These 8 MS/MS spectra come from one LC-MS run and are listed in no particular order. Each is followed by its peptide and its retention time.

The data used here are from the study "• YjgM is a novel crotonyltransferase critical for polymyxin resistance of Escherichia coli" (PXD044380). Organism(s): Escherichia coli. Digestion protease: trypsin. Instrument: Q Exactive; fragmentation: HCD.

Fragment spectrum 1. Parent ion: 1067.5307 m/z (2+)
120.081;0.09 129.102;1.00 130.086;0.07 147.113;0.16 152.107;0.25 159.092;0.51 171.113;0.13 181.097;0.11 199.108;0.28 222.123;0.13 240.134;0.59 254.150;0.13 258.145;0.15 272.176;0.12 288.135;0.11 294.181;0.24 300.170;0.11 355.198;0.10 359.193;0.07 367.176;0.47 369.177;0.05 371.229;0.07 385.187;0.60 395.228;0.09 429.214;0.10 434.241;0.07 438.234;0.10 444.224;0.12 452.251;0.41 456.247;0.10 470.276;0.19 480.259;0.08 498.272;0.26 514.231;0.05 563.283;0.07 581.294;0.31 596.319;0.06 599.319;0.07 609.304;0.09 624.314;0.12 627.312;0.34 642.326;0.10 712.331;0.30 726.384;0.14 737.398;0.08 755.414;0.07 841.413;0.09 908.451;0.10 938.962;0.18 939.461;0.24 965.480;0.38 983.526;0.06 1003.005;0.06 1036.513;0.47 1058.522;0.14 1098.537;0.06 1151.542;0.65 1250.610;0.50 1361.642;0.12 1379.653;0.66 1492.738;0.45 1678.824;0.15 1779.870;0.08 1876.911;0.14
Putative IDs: {"EKPTWLEVDAGK[+68.0262]MEGTFK": "99%"}
Annotation: 129.102 is y1-H2O+; 1379.653 is y12+; 1151.542 is y10+; 385.187 is internal PTW; 240.134 is b2-H2O+; 159.092 is Imm-W; 1250.610 is y11+; 1036.513 is y9+; 367.176 is internal PTW-H2O; 1492.738 is y13+; 452.251 is y4+; 965.480 is y8+; 627.312 is internal PTWLE; 581.294 is y5+; 712.331 is y6+; 199.108 is internal PT; 498.272 is internal PTWL; 939.461 is y16++ isotope; 294.181 is y2+; 938.962 is y16++; 147.113 is y1+; 1678.824 is y14+; 258.145 is b2+; 726.384 is internal PTWLEV; 1058.522 is prec-H2O++; 1876.911 is y16+; 171.113 is internal PT-CO; 254.150 is internal GK[+68.0262]; 272.176 is internal WL-CO; 1361.642 is y12-H2O+; 624.314 is b5-H2O+; 288.135 is internal TW; 181.097 is internal PT-H2O; 300.170 is internal WL; 355.198 is b3+; 429.214 is internal WLE; 908.451 is y7+; 456.247 is b4+; 438.234 is b4-H2O+; 642.326 is b5+; 395.228 is y3+; 120.081 is Imm-F; 737.398 is b6-H2O+; 1779.870 is y15+; 434.241 is y4-H2O+; 755.414 is b6+; 130.086 is y1-NH3+; 563.283 is y5-H2O+; 1098.537 is b9+; 1003.005 is y17++; 983.526 is b8+; 514.231 is internal GK[+68.0262]ME
Eluted at 39.6 min

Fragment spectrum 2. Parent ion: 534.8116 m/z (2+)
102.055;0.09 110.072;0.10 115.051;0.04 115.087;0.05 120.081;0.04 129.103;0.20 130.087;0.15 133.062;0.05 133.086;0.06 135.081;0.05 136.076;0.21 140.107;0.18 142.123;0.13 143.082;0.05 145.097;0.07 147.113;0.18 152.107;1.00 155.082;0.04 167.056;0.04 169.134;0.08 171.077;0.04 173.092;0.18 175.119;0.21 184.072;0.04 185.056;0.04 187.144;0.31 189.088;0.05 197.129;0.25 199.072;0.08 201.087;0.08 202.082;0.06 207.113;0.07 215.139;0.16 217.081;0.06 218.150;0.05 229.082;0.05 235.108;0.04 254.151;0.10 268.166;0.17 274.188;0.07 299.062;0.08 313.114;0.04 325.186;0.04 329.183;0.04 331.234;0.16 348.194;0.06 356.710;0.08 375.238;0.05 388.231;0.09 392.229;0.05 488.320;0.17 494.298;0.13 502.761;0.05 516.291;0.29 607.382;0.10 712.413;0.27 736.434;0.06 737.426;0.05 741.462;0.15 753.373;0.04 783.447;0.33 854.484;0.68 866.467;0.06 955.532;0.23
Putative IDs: {"ITAAK[+68.0262]QNVR": "99%"}
Annotation: 854.484 is y7+; 783.447 is y6+; 187.144 is a2+; 516.291 is y4+; 712.413 is y5+; 197.129 is b2-H2O+; 955.532 is y8+; 175.119 is y1+; 268.166 is b3-H2O+; 215.139 is b2+; 388.231 is y3+; 356.710 is y5++; 274.188 is y2+; 348.194 is y5-NH3++; 392.229 is y6++
Eluted at 6.4 min

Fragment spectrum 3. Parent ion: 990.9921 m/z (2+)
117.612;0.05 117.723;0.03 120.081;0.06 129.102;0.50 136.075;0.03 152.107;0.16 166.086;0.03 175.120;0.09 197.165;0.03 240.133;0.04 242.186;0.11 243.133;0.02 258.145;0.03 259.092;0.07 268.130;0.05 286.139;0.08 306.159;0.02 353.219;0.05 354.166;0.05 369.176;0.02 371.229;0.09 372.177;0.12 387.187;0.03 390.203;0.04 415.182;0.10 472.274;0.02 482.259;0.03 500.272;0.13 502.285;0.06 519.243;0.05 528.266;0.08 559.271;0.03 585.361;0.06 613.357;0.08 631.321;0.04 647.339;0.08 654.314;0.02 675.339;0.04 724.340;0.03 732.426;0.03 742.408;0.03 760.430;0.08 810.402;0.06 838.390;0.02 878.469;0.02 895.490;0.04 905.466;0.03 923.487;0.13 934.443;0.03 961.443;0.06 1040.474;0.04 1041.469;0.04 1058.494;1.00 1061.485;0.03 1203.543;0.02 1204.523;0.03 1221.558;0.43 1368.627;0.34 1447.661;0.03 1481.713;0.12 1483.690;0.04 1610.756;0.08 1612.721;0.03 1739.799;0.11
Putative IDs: {"IKEELFYPSNEEK[+68.0262]MR": "99%"}
Annotation: 1058.494 is y8+; 1221.558 is y9+; 1368.627 is y10+; 500.272 is b4+; 923.487 is b7+; 372.177 is internal EEL; 1481.713 is y11+; 242.186 is b2+; 1739.799 is y13+; 371.229 is b3+; 175.120 is y1+; 760.430 is b6+; 1610.756 is y12+; 613.357 is b5+; 259.092 is internal EE; 120.081 is Imm-F; 585.361 is a5+; 961.443 is y7+; 502.285 is y3+; 353.219 is b3-H2O+; 519.243 is internal EELF; 354.166 is internal EEL-H2O; 631.321 is y4+; 240.133 is internal KE-H2O; 1041.469 is y8-NH3+; 895.490 is a7+; 1040.474 is y8-H2O+; 390.203 is internal ELF; 482.259 is b4-H2O+; 1204.523 is y9-NH3+; 732.426 is a6+; 934.443 is y14++; 387.187 is internal KEE; 258.145 is internal KE; 136.075 is Imm-Y; 742.408 is b6-H2O+; 472.274 is a4+; 306.159 is y2+; 1203.543 is y9-H2O+; 369.176 is internal KEE-H2O; 243.133 is internal EL
Eluted at 24.4 min

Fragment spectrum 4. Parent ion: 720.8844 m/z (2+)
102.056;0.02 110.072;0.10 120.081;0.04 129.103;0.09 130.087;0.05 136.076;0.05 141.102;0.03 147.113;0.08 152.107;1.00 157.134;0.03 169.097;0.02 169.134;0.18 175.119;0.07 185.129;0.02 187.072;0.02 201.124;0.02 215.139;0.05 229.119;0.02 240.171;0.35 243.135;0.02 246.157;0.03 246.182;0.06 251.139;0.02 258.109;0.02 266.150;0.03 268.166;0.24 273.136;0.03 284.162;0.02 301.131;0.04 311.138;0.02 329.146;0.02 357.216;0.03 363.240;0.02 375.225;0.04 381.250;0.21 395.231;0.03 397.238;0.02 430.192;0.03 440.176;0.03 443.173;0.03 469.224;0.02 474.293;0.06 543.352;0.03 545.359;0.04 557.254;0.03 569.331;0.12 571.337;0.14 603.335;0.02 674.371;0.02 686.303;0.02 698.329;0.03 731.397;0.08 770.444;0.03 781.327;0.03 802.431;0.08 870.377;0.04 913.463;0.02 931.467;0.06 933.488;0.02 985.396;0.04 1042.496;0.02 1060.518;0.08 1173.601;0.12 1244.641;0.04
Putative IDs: {"K[+68.0262]ALEEAGAEVEVK": "99%"}
Annotation: 240.171 is a2+; 268.166 is b2+; 381.250 is b3+; 169.134 is a1+; 1173.601 is y11+; 129.103 is y1-H2O+; 1060.518 is y10+; 731.397 is y7+; 147.113 is y1+; 802.431 is y8+; 474.293 is y4+; 931.467 is y9+; 246.182 is y2+; 215.139 is internal LE-CO; 130.087 is y1-NH3+; 375.225 is y3+; 1244.641 is y12+; 357.216 is y3-H2O+; 157.134 is internal AL-CO; 251.139 is b2-NH3+; 243.135 is internal LE; 258.109 is internal EAG; 229.119 is internal EV; 363.240 is b3-H2O+; 674.371 is y6+; 185.129 is internal AL; 102.056 is Imm-E; 913.463 is y9-H2O+; 603.335 is y5+; 201.124 is internal EV-CO; 329.146 is internal EAGA
Eluted at 19.2 min

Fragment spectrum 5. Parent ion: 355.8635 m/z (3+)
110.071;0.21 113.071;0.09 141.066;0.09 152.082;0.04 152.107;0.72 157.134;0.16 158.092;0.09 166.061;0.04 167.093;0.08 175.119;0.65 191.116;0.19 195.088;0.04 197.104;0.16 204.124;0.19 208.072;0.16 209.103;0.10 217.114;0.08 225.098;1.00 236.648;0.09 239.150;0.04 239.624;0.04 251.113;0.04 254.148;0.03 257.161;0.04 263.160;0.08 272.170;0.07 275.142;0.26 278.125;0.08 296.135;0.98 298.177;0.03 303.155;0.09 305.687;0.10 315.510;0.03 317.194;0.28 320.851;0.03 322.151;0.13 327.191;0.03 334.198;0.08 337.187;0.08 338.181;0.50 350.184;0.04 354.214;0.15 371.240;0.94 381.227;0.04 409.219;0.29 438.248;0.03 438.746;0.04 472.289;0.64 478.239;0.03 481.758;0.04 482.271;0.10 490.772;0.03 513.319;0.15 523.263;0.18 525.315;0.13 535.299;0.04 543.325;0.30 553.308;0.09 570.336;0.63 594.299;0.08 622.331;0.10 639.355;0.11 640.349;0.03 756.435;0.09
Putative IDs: {"SHALNATK[+68.0262]R": "99%"}
Annotation: 225.098 is b2+; 296.135 is b3+; 371.240 is y2+; 175.119 is y1+; 472.289 is y3+; 543.325 is y4+; 409.219 is b4+; 110.071 is Imm-H; 523.263 is b5+; 197.104 is a2+; 354.214 is y2-NH3+; 525.315 is y4-H2O+; 639.355 is y5-H2O+; 209.103 is internal HA; 158.092 is y1-NH3+; 236.648 is y3++; 278.125 is b3-H2O+; 594.299 is b6+; 263.160 is y4-H2O++; 272.170 is y4++; 381.227 is a4+; 298.177 is internal TK[+68.0262]
Eluted at 3.7 min

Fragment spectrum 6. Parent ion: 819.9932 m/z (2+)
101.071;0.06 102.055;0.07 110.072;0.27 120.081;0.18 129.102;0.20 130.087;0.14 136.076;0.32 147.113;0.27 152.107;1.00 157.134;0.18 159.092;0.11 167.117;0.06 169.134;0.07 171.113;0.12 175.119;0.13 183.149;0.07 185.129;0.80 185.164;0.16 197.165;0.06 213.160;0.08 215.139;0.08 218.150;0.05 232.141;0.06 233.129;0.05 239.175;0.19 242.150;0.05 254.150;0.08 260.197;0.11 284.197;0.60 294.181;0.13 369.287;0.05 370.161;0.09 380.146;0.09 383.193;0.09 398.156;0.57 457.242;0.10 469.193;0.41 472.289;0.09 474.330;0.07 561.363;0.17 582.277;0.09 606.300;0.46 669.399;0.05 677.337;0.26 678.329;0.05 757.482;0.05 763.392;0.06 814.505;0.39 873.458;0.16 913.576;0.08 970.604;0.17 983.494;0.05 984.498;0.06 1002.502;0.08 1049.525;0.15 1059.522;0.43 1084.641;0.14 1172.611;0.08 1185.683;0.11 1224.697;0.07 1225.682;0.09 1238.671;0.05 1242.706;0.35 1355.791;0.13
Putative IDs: {"LAVLGTNGVGK[+68.0262]STLLK": "99%"}
Annotation: 185.129 is b2+; 284.197 is b3+; 814.505 is y7+; 1242.706 is y12+; 147.113 is y1+; 129.102 is y1-H2O+; 157.134 is a2+; 970.604 is y9+; 561.363 is y5+; 1084.641 is y10+; 130.087 is y1-NH3+; 1355.791 is y13+; 260.197 is y2+; 1185.683 is y11+; 1225.682 is y12-NH3+; 913.576 is y8+; 474.330 is y4+; 1224.697 is y12-H2O+; 167.117 is b2-H2O+; 757.482 is y6+; 669.399 is b7+
Eluted at 36.6 min

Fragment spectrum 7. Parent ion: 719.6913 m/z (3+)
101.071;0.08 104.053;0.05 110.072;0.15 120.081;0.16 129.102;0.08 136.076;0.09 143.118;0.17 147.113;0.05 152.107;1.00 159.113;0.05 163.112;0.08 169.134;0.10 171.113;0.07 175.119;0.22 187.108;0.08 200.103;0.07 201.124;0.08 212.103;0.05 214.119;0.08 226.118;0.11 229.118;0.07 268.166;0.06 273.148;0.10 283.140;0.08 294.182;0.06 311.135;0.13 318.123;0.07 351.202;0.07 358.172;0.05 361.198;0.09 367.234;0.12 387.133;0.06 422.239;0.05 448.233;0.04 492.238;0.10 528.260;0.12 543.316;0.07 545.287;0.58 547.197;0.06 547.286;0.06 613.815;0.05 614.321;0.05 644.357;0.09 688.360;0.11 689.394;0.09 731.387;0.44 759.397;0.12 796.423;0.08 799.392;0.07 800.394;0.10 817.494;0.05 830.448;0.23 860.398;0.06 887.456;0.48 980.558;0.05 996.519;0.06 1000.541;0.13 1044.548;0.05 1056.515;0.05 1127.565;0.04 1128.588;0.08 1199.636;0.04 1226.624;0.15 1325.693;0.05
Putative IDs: {"GSVNPEC[+57.0215]TLAQLGAAK[+68.0262]MWR": "99%"}
Annotation: 887.456 is y7+; 175.119 is y1+; 1000.541 is y8+; 759.397 is y5+; 688.360 is y4+; 226.118 is b3-H2O+; 492.238 is y3+; 361.198 is y2+; 101.071 is Imm-Q; 200.103 is internal GAA; 387.133 is internal PEC[+57.0215]; 358.172 is b4+; 104.053 is Imm-M; 1199.636 is y10+
Eluted at 48.3 min

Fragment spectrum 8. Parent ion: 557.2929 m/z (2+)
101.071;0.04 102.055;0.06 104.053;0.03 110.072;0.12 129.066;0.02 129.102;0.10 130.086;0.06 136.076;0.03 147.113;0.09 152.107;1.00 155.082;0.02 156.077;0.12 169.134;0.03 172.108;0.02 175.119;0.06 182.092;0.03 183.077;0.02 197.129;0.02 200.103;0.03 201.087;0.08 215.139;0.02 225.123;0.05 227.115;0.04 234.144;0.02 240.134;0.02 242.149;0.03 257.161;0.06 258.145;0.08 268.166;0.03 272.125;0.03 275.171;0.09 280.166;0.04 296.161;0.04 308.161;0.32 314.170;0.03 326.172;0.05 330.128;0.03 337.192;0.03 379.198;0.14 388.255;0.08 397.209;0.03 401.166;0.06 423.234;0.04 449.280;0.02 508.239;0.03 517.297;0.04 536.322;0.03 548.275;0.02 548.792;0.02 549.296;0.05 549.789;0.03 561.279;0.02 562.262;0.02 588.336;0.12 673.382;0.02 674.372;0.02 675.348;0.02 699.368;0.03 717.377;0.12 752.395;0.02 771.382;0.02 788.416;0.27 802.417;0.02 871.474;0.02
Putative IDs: {"EK[+68.0262]AEAELQK": "99%"}
Annotation: 308.161 is b2-H2O+; 788.416 is y7+; 379.198 is b3-H2O+; 717.377 is y6+; 588.336 is y5+; 129.102 is y1-H2O+; 147.113 is y1+; 275.171 is y2+; 388.255 is y3+; 258.145 is y2-NH3+; 102.055 is a1+; 130.086 is y1-NH3+; 401.166 is internal AEAE; 257.161 is y2-H2O+; 326.172 is b2+; 517.297 is y4+; 101.071 is Imm-Q; 296.161 is internal AEL-H2O; 397.209 is b3+; 314.170 is internal AEL; 699.368 is y6-H2O+; 330.128 is internal EAE; 272.125 is internal AEA; 508.239 is b4-H2O+; 771.382 is y7-NH3+
Eluted at 7.2 min